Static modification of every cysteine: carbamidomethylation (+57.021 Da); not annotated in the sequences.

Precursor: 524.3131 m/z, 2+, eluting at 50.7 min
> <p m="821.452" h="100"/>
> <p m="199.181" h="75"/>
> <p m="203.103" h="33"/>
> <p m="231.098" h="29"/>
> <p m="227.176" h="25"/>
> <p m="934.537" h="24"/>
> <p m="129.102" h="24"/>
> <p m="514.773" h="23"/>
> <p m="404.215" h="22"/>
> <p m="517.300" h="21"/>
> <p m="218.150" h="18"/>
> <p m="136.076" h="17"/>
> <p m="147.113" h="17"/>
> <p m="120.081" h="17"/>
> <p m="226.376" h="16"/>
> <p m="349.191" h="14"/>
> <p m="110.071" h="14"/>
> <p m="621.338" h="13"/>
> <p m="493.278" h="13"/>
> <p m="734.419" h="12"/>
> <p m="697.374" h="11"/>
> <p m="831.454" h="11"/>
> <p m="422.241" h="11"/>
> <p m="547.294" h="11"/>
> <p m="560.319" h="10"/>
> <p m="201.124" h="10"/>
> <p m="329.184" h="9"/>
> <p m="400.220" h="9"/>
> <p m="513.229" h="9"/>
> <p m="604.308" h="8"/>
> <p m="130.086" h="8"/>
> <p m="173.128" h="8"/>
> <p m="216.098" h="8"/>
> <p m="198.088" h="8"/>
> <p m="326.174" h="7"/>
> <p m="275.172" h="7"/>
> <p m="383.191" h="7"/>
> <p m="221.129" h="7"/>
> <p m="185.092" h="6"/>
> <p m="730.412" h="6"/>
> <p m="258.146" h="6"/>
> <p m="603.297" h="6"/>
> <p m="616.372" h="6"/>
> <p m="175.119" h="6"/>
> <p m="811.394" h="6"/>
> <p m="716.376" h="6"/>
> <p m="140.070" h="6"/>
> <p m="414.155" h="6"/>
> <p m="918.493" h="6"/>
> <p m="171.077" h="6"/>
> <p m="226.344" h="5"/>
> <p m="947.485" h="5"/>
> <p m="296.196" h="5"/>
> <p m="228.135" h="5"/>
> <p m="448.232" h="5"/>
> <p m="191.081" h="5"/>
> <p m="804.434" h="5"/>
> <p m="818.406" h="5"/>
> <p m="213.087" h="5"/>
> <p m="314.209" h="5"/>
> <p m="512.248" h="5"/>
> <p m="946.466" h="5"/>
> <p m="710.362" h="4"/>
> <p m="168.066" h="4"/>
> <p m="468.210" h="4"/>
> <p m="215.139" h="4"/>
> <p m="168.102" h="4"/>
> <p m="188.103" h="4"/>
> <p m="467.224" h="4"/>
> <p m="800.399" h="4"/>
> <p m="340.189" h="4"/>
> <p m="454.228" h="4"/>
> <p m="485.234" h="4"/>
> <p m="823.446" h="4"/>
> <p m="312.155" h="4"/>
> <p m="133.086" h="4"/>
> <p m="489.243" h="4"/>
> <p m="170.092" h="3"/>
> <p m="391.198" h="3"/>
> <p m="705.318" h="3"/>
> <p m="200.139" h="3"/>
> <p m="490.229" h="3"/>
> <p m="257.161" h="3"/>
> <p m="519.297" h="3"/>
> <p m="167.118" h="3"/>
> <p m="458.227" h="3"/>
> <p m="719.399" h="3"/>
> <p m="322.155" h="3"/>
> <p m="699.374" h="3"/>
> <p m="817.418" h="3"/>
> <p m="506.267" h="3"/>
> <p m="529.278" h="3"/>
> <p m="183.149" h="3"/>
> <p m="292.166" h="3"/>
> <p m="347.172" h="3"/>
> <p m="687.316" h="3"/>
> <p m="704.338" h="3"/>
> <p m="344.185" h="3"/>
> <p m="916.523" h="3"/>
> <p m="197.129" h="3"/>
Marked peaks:
y_1 +K 147.113
y_2 +Q 275.172
y_3 +F 422.241
y_4 +A 493.278
y_5 +Q 621.338
y_6 +L 734.419
y_7 +S 821.452
y_8 +L 934.537
b_2 +IL 227.176
b_3 +S 314.209
y_1-H2O 129.102
y_1-NH3 130.086
y_2-H2O 257.161
y_2-NH3 258.146
y_5-NH3 604.308
y_7-NH3 804.434
y_8-H2O 916.523
b_3-H2O 296.196
a_2 199.181
int. SLQ 329.184
int. QAF 347.172
int. SLQA 400.220
Imm-F 120.081
Matches:
* ILSLQAFQK (near certain, 99%)
Monoisotopic mass: 1046.6124 Da; Precursor mass error: -0.7 ppm; Share of listed intensity explained: 43%; Bonds covered: 8 of 8; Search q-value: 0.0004; Taxon: Homo sapiens; Precursor neutral mass: 1046.612 Da

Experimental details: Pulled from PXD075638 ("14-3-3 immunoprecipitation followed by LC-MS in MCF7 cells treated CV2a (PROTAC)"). This sample is of Homo sapiens origin. Protease: trypsin. Which instrument and fragmentation? Orbitrap Exploris 480 and HCD.